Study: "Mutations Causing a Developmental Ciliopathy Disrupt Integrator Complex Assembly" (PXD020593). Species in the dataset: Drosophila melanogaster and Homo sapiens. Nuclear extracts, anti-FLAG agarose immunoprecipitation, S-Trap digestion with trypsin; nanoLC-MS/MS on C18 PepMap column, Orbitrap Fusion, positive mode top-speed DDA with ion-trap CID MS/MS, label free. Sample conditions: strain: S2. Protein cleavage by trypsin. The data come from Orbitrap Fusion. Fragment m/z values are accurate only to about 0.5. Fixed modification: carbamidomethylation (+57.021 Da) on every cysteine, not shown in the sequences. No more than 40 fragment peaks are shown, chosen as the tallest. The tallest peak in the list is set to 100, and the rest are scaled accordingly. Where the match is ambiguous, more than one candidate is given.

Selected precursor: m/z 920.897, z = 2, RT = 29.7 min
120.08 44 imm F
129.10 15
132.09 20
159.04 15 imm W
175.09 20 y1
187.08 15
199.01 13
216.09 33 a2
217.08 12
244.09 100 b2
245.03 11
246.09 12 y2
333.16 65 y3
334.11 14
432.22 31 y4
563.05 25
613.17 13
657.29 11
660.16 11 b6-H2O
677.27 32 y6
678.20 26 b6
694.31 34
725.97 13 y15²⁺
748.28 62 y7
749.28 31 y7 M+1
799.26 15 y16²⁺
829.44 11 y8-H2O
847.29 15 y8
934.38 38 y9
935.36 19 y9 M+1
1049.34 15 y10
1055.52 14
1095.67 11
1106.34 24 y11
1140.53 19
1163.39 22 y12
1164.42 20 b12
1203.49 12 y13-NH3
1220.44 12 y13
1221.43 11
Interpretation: GWFDN(deam)GGGDSVANMVSAR
Estimated confidence: probable, 90%
Runners-up: none close
Theoretical neutral mass: 1839.7846 Da; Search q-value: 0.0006; Protein: Replication protein A 70 kDa DNA-binding subunit (RPA1, Q24492)